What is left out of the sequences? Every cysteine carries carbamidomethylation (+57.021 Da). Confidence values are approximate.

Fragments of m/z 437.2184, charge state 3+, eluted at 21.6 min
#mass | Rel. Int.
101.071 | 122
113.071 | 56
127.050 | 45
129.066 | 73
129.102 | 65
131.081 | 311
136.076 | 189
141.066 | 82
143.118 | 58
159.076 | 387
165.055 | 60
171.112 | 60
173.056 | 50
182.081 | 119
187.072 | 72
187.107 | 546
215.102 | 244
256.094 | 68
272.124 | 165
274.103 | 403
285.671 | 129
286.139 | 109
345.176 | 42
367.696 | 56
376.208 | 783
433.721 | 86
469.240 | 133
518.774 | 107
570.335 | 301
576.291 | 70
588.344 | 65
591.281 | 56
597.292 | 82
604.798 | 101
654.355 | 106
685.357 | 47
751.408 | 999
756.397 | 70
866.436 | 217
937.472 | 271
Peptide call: TGDVADPSRTKY
ID confidence: 0.99
PTMs: none | Matched intensity: 87% | Cleavages seen: 8 of 11 | Protein: Pyruvate carboxylase, mitochondrial (PC, P11498) | Protein positions: 707-718 | Protein's organism: Homo sapiens | Neutral mass: 1308.633 Da | Stretches of unproven order: S8-K11
Identified fragments:
m/z 131.081: a2
m/z 136.076: imm(Y)
m/z 141.066: b2-H2O
m/z 143.118: int(VA-CO)
m/z 159.076: b2
m/z 171.112: int(VA)
m/z 173.056: int(GD)
m/z 182.081: y1
m/z 187.072: int(AD)
m/z 187.107: int(DV-CO)
m/z 215.102: int(DV)
m/z 256.094: b3-H2O
m/z 272.124: int(GDV)
m/z 274.103: b3
m/z 286.139: int(DVA)
m/z 367.696: y6-NH3^2
m/z 376.208: y6^2
m/z 433.721: y7^2
m/z 469.240: y8^2
m/z 518.774: y9^2
m/z 570.335: int(PSRTK)
m/z 576.291: y10^2
m/z 604.798: y11^2
m/z 654.355: y5
m/z 751.408: y6
m/z 866.436: y7
m/z 937.472: y8

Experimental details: The sample is from Homo sapiens. enzyme=chymotrypsin. Fragmentation: HCD; instrument: Q Exactive Plus.